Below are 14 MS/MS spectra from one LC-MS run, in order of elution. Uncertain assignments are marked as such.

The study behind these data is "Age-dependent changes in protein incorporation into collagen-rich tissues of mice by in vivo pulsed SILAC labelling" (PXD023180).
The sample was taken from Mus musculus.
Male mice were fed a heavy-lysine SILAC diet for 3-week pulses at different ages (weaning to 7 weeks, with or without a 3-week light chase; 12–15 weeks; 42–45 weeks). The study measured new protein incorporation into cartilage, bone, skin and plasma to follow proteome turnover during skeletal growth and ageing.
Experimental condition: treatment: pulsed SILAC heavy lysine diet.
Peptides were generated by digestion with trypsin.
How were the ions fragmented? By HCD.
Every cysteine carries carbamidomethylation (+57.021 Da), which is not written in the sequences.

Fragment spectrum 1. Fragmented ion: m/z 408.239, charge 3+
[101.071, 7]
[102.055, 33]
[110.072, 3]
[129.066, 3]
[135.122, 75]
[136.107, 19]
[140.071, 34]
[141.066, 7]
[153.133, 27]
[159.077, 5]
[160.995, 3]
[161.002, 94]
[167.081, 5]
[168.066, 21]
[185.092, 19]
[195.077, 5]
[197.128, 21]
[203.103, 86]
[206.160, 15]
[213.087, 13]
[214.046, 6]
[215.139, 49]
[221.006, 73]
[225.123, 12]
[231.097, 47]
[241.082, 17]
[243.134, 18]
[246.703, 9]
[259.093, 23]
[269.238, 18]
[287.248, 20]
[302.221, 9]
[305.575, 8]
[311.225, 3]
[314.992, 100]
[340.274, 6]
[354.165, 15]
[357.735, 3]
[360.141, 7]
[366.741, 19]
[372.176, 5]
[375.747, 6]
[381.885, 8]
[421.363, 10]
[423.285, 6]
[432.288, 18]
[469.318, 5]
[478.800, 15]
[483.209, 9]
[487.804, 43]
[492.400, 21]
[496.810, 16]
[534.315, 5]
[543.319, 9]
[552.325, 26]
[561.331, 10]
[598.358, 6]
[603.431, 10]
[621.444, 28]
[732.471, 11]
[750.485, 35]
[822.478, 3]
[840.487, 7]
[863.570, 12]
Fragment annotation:
  102.06 immonium E
  135.12 y1-H2O
  136.11 y1-NH3
  153.13 y1
  203.10 a2
  213.09 b2-H2O
  231.10 b2
  246.70 y4^2+
  269.24 y2-H2O
  287.25 y2
  302.22 y5-H2O^2+
  311.23 y5^2+
  340.27 internal-AK[+6.0201]K[+6.0201]
  354.17 internal-EEL-H2O
  360.14 b3
  366.74 y6-H2O^2+
  372.18 internal-EEL
  375.75 y6^2+
  421.36 y3
  423.29 y7-H2O^2+
  432.29 y7^2+
  469.32 internal-EAK[+6.0201]K[+6.0201]
  487.80 y8-H2O^2+
  492.40 y4
  496.81 y8^2+
  552.33 y9-H2O^2+
  561.33 y9^2+
  603.43 y5-H2O
  621.44 y5
  732.47 y6-H2O
  750.49 y6
  863.57 y7
Proposed sequence: TEELEEAK[+6.0201]K[+6.0201]K[+6.0201]
Conf.: 99%
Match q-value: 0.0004

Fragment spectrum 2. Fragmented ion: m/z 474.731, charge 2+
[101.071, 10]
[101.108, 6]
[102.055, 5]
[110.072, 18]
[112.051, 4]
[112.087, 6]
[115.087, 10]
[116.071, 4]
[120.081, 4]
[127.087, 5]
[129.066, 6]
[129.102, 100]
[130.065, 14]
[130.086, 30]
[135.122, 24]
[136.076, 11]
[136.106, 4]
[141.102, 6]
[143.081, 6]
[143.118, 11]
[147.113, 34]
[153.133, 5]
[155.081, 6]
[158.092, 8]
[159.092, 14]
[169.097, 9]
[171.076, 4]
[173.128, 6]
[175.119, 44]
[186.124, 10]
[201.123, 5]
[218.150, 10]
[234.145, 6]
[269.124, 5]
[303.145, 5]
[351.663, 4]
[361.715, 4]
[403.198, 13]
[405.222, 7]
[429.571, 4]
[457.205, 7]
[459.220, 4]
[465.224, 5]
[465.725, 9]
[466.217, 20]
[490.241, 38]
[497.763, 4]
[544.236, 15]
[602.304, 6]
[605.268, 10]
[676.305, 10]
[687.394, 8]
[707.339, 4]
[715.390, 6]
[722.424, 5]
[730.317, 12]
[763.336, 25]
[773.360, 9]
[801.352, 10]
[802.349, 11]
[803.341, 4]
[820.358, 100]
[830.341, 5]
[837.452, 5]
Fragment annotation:
  101.11 a1
  102.06 immonium E
  112.09 immonium R-NH3
  158.09 y1-NH3
  159.09 immonium W
  169.10 b2-NH3
  175.12 y1
  186.12 b2
  459.22 b5
  465.73 parent-H2O^2+
  466.22 parent-NH3^2+
  490.24 y3
  605.27 y4
  676.31 y5
  763.34 y6
  802.35 y7-H2O
  820.36 y7
Proposed sequence: KGSADWER
Conf.: 99%
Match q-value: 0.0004
Protein's organism: Mus musculus
Termini: one end was not made by the enzyme

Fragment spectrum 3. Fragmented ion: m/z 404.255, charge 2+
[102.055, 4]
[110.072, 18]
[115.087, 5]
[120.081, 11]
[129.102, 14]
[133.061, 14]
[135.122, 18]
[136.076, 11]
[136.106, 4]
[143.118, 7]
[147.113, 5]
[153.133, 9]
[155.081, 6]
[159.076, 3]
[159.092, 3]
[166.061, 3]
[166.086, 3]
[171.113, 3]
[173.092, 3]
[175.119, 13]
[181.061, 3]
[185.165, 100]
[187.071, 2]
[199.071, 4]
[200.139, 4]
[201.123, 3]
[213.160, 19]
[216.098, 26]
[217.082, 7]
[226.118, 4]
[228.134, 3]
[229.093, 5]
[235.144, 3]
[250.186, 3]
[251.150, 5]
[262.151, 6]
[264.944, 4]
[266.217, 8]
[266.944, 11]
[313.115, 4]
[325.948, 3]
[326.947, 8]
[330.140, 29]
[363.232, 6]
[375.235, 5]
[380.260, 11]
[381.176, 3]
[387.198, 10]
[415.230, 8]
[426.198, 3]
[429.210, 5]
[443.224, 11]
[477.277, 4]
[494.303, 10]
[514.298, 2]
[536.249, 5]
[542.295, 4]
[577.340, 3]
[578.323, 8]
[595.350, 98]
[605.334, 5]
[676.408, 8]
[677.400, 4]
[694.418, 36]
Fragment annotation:
  135.12 y1-H2O
  136.11 y1-NH3
  153.13 y1
  185.17 a2
  200.14 internal-NL-CO
  201.12 internal-VT
  213.16 b2
  216.10 internal-TN
  228.13 internal-NL
  229.09 internal-NN
  266.22 y2
  330.14 internal-TNN
  363.23 y3-NH3
  380.26 y3
  429.21 internal-VTNN
  443.22 internal-TNNL
  477.28 y4-NH3
  494.30 y4
  514.30 a5
  542.30 b5
  577.34 y5-H2O
  578.32 y5-NH3
  595.35 y5
  676.41 y6-H2O
  694.42 y6
Proposed sequence: IVTNNLK[+6.0201]
Conf.: 99%
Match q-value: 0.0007

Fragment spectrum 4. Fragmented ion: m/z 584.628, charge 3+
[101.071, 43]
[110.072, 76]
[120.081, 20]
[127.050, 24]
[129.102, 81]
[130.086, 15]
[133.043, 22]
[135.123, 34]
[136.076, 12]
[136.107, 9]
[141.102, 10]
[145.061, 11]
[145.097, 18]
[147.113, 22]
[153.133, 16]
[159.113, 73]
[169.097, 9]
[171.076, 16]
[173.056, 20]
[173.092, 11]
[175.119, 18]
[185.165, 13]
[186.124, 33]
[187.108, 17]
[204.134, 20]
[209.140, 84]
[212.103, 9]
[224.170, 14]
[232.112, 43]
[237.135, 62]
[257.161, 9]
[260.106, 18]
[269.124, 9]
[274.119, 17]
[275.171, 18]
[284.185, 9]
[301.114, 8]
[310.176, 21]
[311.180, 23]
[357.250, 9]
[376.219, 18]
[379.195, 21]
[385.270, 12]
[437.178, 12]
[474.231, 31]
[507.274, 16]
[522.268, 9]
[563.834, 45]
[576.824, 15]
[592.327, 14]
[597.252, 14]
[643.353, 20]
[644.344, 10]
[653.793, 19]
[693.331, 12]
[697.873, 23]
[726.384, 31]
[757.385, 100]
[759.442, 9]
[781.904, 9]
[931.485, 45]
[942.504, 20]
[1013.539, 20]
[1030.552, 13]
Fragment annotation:
  101.07 immonium Q
  145.06 a2
  173.06 b2
  175.12 y1
  257.16 internal-AGK
  269.12 internal-GPN
  301.11 b3
  379.20 y7^2+
  437.18 b5-H2O
  474.23 y4
  507.27 y10^2+
  592.33 y12^2+
  697.87 y14^2+
  726.38 y15^2+
  757.39 y7
  781.90 y16-NH3^2+
  942.50 y9
  1013.54 y10
Proposed sequence: GDQGPNGLAGKP[+15.9949]GLP[+15.9949]GER
Conf.: 75%

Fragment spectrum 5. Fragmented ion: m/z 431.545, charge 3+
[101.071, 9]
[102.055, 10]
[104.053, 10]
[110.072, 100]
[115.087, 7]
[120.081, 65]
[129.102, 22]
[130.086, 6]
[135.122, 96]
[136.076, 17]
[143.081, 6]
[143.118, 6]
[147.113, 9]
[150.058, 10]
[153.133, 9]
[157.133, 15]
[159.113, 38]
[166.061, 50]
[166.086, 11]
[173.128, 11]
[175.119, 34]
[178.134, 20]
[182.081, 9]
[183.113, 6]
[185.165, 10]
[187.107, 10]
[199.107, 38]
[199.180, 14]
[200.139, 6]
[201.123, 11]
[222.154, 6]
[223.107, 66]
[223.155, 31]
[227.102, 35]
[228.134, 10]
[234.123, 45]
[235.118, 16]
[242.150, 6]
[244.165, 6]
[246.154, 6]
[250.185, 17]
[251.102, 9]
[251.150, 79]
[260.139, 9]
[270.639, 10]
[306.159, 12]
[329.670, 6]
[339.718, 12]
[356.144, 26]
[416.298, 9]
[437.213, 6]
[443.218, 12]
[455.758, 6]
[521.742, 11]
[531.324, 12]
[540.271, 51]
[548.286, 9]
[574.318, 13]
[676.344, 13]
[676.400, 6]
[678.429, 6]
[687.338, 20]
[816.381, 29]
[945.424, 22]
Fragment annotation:
  102.06 immonium E
  104.05 immonium M
  110.07 immonium H
  120.08 immonium F
  175.12 y1
  223.16 a2
  251.15 b2
  270.64 y4^2+
  306.16 y2
  356.14 internal-PEE
  443.22 y3
  521.74 y8^2+
  540.27 y4
  687.34 y5
  816.38 y6
  945.42 y7
Proposed sequence: LHPEEFPHMR
Conf.: 99%
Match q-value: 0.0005
Protein's organism: Mus musculus
Termini: one end was not made by the enzyme

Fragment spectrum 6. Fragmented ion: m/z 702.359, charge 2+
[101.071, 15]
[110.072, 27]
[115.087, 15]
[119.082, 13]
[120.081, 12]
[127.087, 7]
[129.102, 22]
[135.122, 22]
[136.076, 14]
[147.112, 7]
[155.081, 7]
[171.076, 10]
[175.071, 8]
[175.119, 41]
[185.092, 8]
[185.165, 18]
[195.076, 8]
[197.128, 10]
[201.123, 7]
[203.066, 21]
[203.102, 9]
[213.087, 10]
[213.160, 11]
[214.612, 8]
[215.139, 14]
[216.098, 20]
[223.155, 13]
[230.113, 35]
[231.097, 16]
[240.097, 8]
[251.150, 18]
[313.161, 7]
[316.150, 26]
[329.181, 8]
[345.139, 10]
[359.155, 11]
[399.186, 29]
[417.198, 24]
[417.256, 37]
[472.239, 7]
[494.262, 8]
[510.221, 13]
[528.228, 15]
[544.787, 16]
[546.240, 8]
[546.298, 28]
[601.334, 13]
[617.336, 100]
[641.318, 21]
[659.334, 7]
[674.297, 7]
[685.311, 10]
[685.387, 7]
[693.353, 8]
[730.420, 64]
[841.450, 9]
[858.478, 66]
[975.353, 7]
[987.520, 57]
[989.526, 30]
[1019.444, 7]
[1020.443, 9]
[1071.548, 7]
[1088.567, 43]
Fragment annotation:
  101.07 immonium Q
  175.07 a2
  175.12 y1
  197.13 internal-LT-H2O
  203.07 b2
  203.10 internal-TE-CO
  213.09 internal-TE-H2O
  215.14 internal-LT
  231.10 internal-TE
  316.15 b3
  359.16 internal-TEQ
  399.19 b4-H2O
  417.20 b4
  417.26 y4
  472.24 internal-LTEQ
  494.26 y9^2+
  528.23 b5-H2O
  544.79 y10^2+
  546.24 b5
  546.30 y5
  601.33 y11^2+
  617.34 y6
  674.30 b6
  693.35 parent-H2O^2+
  730.42 y7
  841.45 y8-NH3
  858.48 y8
  987.52 y9
  1071.55 y10-NH3
  1088.57 y10
Proposed sequence: SDLTEQIAEGGKR
Conf.: 99%
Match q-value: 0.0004
Termini: one end was not made by the enzyme

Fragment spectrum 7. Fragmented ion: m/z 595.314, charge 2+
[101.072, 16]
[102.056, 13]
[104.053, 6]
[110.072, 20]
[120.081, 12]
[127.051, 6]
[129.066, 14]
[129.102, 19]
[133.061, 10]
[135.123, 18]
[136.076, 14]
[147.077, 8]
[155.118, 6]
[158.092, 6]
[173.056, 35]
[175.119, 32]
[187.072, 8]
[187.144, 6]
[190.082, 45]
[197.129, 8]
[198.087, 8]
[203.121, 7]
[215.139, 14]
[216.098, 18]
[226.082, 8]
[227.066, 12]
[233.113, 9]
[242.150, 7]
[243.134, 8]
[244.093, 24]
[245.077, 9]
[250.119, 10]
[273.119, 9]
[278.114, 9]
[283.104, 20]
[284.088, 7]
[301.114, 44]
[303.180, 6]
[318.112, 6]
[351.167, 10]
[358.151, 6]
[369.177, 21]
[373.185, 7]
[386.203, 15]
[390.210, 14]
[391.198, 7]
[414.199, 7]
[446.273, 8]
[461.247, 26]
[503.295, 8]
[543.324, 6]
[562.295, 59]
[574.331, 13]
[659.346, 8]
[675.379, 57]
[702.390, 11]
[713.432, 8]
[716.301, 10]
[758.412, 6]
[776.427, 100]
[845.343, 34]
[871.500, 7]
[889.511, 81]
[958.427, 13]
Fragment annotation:
  101.07 immonium Q
  158.09 y1-NH3
  173.06 b2
  175.12 y1
  187.14 internal-LT-CO
  197.13 internal-LT-H2O
  198.09 internal-SQ-H2O
  215.14 internal-LT
  216.10 internal-SQ
  242.15 internal-QL
  244.09 internal-N[+0.9840]Q
  273.12 a3
  283.10 b3-H2O
  284.09 b3-NH3
  301.11 b3
  303.18 y2
  373.19 y3-NH3
  386.20 a4
  390.21 y3
  414.20 b4
  461.25 y4
  562.30 y5
  675.38 y6
  758.41 y7-H2O
  776.43 y7
  871.50 y8-H2O
  889.51 y8
Proposed sequence: GN[+0.9840]QLTLTASQR
Conf.: 98%
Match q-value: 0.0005
Protein's organism: Mus musculus

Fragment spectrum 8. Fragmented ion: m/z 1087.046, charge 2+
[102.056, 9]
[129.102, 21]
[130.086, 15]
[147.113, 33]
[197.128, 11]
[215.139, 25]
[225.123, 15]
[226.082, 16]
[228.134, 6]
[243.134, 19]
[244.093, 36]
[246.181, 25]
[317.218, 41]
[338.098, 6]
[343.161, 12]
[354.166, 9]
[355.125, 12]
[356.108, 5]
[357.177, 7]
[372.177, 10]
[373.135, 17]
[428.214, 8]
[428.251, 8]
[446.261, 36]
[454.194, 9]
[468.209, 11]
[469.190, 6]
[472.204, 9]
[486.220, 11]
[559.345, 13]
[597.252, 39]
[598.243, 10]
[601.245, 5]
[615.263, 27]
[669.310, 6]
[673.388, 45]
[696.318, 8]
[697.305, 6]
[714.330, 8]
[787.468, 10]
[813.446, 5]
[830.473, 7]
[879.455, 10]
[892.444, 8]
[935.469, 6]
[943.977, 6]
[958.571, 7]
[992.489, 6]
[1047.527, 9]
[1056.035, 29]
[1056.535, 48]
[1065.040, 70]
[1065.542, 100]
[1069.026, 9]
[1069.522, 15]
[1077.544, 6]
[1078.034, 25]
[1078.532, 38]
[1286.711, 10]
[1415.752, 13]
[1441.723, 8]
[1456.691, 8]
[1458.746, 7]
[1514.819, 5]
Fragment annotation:
  102.06 a1
  129.10 y1-H2O
  130.09 y1-NH3
  147.11 y1
  215.14 a2
  225.12 b2-H2O
  226.08 internal-EN-H2O
  243.13 b2
  244.09 internal-EN
  246.18 y2
  317.22 y3
  343.16 internal-NEV
  354.17 b3-H2O
  355.13 internal-ENE-H2O
  357.18 internal-LEN
  372.18 b3
  373.14 internal-ENE
  428.25 y4-H2O
  446.26 y4
  468.21 b4-H2O
  469.19 b4-NH3
  472.20 internal-ENEV
  486.22 b4
  559.35 y5
  597.25 b5-H2O
  615.26 b5
  696.32 b6-H2O
  697.31 b6-NH3
  714.33 b6
  813.45 y7-NH3
  830.47 y7
  892.44 y15-NH3^2+
  958.57 y8
  1077.54 parent-H2O^2+
  1078.03 parent-NH3^2+
  1078.53 parent-NH3^2+ 13C
  1441.72 y12-NH3
  1458.75 y12
Proposed sequence: ELENEVENEQKRN[+0.9840]IEAVK at M+1
Conf.: 90%

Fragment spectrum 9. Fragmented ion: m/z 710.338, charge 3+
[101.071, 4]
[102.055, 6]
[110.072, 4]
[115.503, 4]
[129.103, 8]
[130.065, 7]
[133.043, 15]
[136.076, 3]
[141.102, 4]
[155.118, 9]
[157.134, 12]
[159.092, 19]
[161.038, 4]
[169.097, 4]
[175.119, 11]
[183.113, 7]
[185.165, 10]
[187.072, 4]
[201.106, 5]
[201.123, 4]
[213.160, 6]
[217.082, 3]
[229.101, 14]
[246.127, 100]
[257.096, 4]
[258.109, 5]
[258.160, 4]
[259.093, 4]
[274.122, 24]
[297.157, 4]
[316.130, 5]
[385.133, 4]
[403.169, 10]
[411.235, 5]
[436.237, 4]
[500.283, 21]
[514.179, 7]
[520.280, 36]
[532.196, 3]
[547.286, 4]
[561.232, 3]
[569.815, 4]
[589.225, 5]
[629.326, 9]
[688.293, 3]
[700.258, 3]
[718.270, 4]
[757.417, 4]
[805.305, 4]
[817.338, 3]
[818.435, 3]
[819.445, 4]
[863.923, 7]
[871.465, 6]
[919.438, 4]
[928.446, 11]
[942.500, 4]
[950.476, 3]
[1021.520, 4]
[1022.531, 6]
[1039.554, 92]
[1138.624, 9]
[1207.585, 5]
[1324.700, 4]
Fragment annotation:
  102.06 immonium E
  133.04 a1
  141.10 internal-PA-CO
  159.09 immonium W
  169.10 internal-PA
  175.12 y1
  187.07 internal-EG
  217.08 internal-SE
  246.13 a2
  259.09 internal-EE
  274.12 b2
  316.13 internal-EW
  403.17 b3
  411.24 internal-PANK
  436.24 y7^2+
  500.28 y4
  520.28 y9^2+
  569.82 y10^2+
  629.33 y5
  757.42 y6
  805.31 b7
  863.92 y15^2+
  871.47 y7
  919.44 y16-H2O^2+
  928.45 y16^2+
  942.50 y8
  1022.53 y9-NH3
  1039.55 y9
  1138.62 y10
  1324.70 y11
Proposed sequence: CLEGSEEWVPANKEPVER
Conf.: 99%
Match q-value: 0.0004
Protein's organism: Mus musculus
Termini: one end was not made by the enzyme

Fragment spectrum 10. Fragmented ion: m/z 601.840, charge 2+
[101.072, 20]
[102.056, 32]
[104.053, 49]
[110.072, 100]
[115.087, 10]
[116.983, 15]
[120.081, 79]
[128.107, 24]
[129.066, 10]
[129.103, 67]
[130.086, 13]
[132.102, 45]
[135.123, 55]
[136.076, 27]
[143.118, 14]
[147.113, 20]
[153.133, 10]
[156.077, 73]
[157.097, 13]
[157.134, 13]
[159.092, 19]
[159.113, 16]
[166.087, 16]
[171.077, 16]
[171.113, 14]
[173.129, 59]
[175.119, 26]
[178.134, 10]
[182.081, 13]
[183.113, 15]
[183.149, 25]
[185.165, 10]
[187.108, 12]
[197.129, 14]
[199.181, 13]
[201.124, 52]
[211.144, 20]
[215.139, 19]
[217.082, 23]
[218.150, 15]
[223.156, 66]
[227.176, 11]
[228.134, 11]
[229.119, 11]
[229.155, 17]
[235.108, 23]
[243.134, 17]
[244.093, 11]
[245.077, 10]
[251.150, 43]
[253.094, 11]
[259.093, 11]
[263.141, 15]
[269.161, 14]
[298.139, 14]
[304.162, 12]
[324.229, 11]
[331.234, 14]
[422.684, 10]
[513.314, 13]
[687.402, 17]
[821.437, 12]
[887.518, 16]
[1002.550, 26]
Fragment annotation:
  101.07 immonium Q
  102.06 immonium E
  129.10 y1-H2O
  130.09 y1-NH3
  147.11 y1
  173.13 a2
  183.11 b2-H2O
  201.12 b2
  218.15 y2
  298.14 b3-H2O
  331.23 y3
  687.40 y6
  887.52 y8
  1002.55 y9
Proposed sequence: VTDSLEQVLAK
Conf.: 90%
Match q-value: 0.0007
Protein's organism: Mus musculus
Termini: one end was not made by the enzyme

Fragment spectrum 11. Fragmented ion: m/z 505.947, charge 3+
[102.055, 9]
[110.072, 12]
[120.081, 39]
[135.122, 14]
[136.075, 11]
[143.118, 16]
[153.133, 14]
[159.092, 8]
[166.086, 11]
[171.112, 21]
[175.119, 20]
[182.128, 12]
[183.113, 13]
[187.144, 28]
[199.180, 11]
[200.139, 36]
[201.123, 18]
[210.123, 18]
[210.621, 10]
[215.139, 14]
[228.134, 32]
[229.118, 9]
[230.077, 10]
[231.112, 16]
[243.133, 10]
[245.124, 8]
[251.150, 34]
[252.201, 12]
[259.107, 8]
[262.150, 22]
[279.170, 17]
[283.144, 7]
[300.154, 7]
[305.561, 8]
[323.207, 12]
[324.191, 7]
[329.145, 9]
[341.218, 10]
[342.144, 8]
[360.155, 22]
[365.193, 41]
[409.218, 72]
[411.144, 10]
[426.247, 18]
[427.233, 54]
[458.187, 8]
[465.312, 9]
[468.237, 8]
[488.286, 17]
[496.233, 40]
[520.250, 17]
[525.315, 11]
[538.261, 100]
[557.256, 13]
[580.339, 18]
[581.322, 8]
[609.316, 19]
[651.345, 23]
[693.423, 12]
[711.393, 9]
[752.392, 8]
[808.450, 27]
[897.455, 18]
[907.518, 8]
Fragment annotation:
  110.07 immonium H
  135.12 y1-H2O
  153.13 y1
  251.15 b2
  252.20 y2
  329.15 internal-DNV
  365.19 b3
  458.19 internal-DLDN
  465.31 y4
  468.24 a4
  496.23 b4
  580.34 y5
  581.32 a5
  609.32 b5
  693.42 y6
  808.45 y7
  907.52 y8
Proposed sequence: LHNMIVDLDNVVK[+6.0201]
Conf.: 99%
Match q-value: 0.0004
Protein's organism: Mus musculus

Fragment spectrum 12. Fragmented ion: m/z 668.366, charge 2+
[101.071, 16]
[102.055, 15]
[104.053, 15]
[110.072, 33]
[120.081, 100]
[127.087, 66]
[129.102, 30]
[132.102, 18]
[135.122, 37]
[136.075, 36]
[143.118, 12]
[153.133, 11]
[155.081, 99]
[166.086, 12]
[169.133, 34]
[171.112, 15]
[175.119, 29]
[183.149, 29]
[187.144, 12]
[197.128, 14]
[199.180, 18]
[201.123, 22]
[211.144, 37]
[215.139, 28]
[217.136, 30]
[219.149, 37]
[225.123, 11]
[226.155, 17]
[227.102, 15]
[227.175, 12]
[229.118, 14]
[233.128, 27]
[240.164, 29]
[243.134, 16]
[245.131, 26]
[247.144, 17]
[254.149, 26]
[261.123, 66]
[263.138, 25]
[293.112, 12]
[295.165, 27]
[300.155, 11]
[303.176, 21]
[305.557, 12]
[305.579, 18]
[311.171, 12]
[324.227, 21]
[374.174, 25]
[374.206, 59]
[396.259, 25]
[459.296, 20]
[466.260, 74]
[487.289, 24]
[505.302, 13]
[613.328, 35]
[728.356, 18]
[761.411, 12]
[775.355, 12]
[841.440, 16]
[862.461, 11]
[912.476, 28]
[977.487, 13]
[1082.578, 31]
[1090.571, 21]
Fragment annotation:
  102.06 immonium E
  120.08 immonium F
  127.09 a2
  135.12 y1-H2O
  153.13 y1
  155.08 b2
  226.16 a3
  240.16 y2
  254.15 b3
  300.16 internal-AID
  311.17 b4
  374.17 internal-FPE
  466.26 y4
  613.33 y5
  728.36 y6
  841.44 y7
  912.48 y8
  1082.58 y10
Proposed sequence: GPVGLAIDFPESK[+6.0201]
Conf.: 99%
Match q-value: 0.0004
Protein's organism: Mus musculus

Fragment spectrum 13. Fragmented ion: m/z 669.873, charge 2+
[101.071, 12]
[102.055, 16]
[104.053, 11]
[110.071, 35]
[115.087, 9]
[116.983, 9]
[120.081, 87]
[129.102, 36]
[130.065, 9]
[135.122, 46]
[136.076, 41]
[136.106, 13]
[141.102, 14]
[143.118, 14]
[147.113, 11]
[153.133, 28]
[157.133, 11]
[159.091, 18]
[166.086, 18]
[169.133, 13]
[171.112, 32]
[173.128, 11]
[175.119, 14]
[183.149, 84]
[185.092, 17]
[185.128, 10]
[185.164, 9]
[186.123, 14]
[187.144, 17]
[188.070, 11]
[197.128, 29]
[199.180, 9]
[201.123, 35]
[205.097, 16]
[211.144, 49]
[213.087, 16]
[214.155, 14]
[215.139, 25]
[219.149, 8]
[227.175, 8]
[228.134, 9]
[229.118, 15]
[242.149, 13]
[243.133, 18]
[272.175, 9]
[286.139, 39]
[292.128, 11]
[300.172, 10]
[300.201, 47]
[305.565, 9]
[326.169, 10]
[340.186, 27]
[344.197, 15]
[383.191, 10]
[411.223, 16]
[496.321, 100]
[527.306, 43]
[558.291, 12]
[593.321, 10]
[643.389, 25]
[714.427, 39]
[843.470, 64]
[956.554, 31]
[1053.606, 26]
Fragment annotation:
  102.06 immonium E
  120.08 immonium F
  135.12 y1-H2O
  136.11 y1-NH3
  143.12 a2
  153.13 y1
  169.13 internal-PV-CO
  171.11 b2
  183.15 internal-PL-CO
  185.09 internal-DP-CO
  197.13 internal-PV
  211.14 internal-PL
  213.09 internal-DP
  215.14 internal-LE-CO
  243.13 internal-LE
  286.14 b3
  300.20 y2
  326.17 internal-DPL
  340.19 internal-PLE
  344.20 internal-FPV
  383.19 b4
  411.22 internal-PLEA
  496.32 y4
  527.31 y9^2+
  558.29 internal-PLEAF
  643.39 y5
  714.43 y6
  843.47 y7
  956.55 y8
  1053.61 y9
Proposed sequence: LGDPLEAFPVFK[+6.0201]
Conf.: 99%
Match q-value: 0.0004
Protein's organism: Mus musculus

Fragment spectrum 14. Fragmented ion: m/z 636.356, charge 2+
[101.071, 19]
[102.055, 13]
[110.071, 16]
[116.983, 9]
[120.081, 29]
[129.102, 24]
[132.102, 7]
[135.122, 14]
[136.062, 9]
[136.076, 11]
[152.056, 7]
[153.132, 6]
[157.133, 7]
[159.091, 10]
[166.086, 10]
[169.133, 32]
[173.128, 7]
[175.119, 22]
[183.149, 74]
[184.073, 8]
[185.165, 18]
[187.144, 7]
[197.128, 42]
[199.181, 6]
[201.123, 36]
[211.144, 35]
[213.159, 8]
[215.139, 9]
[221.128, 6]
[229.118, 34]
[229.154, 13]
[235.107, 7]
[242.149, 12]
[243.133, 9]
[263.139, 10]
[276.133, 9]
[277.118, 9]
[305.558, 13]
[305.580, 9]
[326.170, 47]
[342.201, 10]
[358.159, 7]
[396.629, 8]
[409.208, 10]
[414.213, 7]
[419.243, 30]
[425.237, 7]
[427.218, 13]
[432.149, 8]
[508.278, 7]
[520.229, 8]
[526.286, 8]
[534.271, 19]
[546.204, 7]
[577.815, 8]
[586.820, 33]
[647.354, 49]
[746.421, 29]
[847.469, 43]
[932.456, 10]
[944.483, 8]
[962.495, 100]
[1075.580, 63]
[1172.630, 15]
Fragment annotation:
  169.13 a2
  173.13 internal-TV-CO
  175.12 y1
  183.15 internal-PL-CO
  185.17 internal-VL-CO
  197.13 b2
  201.12 internal-TV
  211.14 internal-PL
  213.16 internal-VL
  229.12 internal-LD
  326.17 internal-PLD
  419.24 y3
  425.24 b4
  427.22 internal-PLDT
  508.28 b5-H2O
  526.29 b5
  534.27 y4
  577.82 y10-H2O^2+
  586.82 y10^2+
  647.35 y5
  746.42 y6
  847.47 y7
  944.48 y8-H2O
  962.50 y8
  1075.58 y9
  1172.63 y10
Proposed sequence: VPLDTVLDMLR
Conf.: 99%
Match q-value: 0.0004
Protein's organism: Mus musculus
Termini: one end was not made by the enzyme